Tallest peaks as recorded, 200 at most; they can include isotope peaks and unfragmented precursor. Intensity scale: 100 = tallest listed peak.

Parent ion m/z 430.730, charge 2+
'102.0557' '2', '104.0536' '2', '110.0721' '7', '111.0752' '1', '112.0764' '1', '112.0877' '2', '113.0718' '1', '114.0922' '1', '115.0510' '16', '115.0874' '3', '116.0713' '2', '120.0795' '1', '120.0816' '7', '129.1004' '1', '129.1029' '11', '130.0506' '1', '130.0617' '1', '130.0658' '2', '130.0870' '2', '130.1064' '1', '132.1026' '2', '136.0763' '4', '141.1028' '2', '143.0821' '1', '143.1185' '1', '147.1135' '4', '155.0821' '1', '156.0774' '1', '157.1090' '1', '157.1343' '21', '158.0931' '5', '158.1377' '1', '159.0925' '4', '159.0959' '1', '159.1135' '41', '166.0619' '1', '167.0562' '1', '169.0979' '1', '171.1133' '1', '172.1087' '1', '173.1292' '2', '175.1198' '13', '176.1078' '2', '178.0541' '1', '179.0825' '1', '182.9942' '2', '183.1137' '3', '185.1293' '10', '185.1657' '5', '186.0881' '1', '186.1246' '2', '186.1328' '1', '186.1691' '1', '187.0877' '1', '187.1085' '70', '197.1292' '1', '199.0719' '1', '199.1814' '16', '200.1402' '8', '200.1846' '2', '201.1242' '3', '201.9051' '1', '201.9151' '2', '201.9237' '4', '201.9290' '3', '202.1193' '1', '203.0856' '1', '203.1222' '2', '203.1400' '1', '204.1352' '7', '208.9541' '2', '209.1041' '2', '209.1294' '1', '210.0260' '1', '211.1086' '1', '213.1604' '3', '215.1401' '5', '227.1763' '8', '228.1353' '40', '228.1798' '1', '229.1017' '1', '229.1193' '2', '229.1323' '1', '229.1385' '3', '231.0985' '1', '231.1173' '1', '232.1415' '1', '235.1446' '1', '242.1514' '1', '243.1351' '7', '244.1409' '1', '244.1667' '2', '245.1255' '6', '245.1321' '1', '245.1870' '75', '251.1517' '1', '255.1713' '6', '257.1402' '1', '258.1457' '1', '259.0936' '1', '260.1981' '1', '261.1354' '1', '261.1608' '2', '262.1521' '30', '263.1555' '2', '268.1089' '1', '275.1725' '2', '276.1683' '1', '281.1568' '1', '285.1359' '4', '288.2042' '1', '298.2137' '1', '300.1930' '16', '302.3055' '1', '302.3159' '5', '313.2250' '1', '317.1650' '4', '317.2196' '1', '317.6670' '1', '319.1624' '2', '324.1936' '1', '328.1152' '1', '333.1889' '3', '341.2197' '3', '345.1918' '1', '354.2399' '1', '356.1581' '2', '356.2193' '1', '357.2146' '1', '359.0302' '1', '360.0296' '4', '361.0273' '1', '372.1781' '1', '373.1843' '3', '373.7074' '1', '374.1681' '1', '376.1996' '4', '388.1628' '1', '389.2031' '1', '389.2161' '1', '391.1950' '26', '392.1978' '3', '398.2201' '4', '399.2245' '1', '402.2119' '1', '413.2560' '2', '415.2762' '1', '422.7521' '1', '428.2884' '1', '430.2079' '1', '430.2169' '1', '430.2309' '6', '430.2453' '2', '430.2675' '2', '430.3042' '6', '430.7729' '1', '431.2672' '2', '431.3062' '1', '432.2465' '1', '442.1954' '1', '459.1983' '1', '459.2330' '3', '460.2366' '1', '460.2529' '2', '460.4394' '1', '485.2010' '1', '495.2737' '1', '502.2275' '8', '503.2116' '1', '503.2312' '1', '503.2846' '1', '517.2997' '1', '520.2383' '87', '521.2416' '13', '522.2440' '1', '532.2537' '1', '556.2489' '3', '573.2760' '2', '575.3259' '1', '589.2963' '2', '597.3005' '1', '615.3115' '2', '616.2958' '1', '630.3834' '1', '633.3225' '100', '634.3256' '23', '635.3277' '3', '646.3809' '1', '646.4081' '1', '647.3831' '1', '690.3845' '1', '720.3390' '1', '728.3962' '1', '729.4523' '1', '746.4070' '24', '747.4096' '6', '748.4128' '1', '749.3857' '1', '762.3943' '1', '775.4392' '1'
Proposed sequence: NLLESER
P(correct): 0.45
Close rivals: NILESER, 0.45
Mass alone cannot separate the I and L versions.
Neutral mass: 859.445 Da
Fragment matches for the first candidate: {"102.0557": "immonium E", "112.0877": "immonium R-NH3", "157.1090": "y1-H2O", "158.0931": "y1-NH3", "159.0959": "y1-NH3 13C", "175.1198": "y1", "200.1402": "a2", "211.1086": "b2-NH3", "228.1353": "b2", "313.2250": "a3", "317.1650": "y5²⁺", "317.6670": "y5²⁺ 13C", "324.1936": "b3-NH3", "341.2197": "b3", "356.2193": "int(LLE)", "373.1843": "y3-H2O", "373.7074": "y6²⁺", "374.1681": "y3-NH3", "391.1950": "y3", "392.1978": "y3 13C", "502.2275": "y4-H2O", "503.2116": "y4-NH3", "503.2312": "y4-H2O 13C", "520.2383": "y4", "521.2416": "y4 13C", "522.2440": "y4 13C2", "615.3115": "y5-H2O", "616.2958": "y5-NH3", "633.3225": "y5", "634.3256": "y5 13C", "635.3277": "y5 13C2", "728.3962": "y6-H2O", "746.4070": "y6", "747.4096": "y6 13C", "748.4128": "y6 13C2"}

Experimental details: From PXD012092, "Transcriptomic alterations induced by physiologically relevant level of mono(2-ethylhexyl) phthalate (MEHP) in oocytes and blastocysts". Sample from Bos taurus. Recorded for this sample: material: in vitro matured oocytes (pool of 200). Digestion enzyme: trypsin. MS/MS acquired on Q Exactive.